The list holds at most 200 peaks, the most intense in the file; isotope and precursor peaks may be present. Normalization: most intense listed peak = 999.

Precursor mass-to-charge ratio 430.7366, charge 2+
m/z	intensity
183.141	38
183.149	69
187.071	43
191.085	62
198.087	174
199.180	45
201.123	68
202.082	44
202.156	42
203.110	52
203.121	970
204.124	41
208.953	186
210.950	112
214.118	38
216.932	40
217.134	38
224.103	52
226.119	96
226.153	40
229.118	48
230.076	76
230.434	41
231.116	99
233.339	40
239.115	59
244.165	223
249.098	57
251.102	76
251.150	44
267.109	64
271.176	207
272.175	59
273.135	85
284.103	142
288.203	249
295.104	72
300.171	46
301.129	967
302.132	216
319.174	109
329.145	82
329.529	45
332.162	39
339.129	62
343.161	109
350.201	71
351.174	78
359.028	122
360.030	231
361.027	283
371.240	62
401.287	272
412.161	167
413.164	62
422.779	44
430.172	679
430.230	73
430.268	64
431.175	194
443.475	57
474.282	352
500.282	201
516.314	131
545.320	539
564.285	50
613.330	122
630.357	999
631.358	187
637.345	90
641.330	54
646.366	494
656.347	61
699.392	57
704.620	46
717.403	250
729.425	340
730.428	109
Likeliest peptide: MVNDILR
Certainty: almost certain
Elemental formula: C36H65N11O11S | Error: +0.1 ppm | From protein: Aspartyl/glutamyl-tRNA(Asn/Gln) amidotransferase subunit B (gatB, Q8KAE8) | Protein's organism: Chlorobaculum tepidum | Order not shown by the fragments: L6-R7
Fragment ions: 630.36 = y5; 203.12 = a2; 729.43 = y6; 401.29 = y3; 288.20 = y2; 271.18 = y2-NH3; 631.36 = y5 13C; 516.31 = y4; 613.33 = y5-NH3; 730.43 = y6 13C; 343.16 = int. NDI; 231.12 = b2; 329.15 = int. VND; 204.12 = a2 13C
Probably co-isolated: GSATAWLR [z=2] - 474.28 = y3; 545.32 = y4; 646.37 = y5; 717.40 = y6

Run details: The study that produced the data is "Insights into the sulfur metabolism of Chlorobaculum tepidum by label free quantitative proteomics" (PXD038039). This one is from Chlorobaculum tepidum TLS. Sample conditions: material: whole cell lysate; time: 20 hours post incubation. Peptides were produced with trypsin as the protease. MS/MS fragmentation: HCD.